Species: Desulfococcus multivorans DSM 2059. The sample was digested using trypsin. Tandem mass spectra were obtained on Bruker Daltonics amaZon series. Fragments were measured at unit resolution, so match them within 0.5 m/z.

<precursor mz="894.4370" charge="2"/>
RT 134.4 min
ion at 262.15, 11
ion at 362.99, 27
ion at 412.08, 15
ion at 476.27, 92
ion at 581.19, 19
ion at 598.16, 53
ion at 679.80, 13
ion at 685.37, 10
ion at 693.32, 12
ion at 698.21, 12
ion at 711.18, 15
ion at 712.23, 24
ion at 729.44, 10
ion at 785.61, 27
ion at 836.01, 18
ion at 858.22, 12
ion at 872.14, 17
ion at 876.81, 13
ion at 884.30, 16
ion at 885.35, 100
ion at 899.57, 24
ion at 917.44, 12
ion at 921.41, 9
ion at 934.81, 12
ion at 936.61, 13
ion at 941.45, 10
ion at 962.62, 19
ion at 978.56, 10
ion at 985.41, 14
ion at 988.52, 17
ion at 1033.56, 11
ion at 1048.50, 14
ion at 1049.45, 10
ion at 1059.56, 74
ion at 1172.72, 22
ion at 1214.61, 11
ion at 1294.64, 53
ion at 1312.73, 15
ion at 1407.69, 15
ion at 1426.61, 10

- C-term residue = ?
  Lysine (K)

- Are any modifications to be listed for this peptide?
  Yes, this peptide carries carbamidomethylation on C7.

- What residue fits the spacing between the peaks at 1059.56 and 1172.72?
  Observed difference: 113.16. Matching residue: leucine or isoleucine (L/I). Residue mass: 113.08.

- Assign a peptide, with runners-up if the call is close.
  ENGEWIC[Carbamidomethyl]NPLVITDK
How sure: 99%

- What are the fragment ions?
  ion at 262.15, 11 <y2>
ion at 362.99, 27 <?>
ion at 412.08, 15 <b4-H2O>
ion at 476.27, 92 <y4>
ion at 581.19, 19 <?>
ion at 598.16, 53 <b5-H2O>
ion at 679.80, 13 <?>
ion at 685.37, 10 <?>
ion at 693.32, 12 <?>
ion at 698.21, 12 <?>
ion at 711.18, 15 <?>
ion at 712.23, 24 <b6-NH3>
ion at 729.44, 10 <b6>
ion at 785.61, 27 <y7>
ion at 836.01, 18 <?>
ion at 858.22, 12 <?>
ion at 872.14, 17 <?>
ion at 876.81, 13 <?>
ion at 884.30, 16 <?>
ion at 885.35, 100 <precursor-H2O++>
ion at 899.57, 24 <y8>
ion at 917.44, 12 <?>
ion at 921.41, 9 <?>
ion at 934.81, 12 <?>
ion at 936.61, 13 <?>
ion at 941.45, 10 <?>
ion at 962.62, 19 <?>
ion at 978.56, 10 <?>
ion at 985.41, 14 <b8-H2O>
ion at 988.52, 17 <?>
ion at 1033.56, 11 <?>
ion at 1048.50, 14 <?>
ion at 1049.45, 10 <?>
ion at 1059.56, 74 <y9>
ion at 1172.72, 22 <y10>
ion at 1214.61, 11 <?>
ion at 1294.64, 53 <b11-H2O>
ion at 1312.73, 15 <b11>
ion at 1407.69, 15 <b12-H2O>
ion at 1426.61, 10 <?>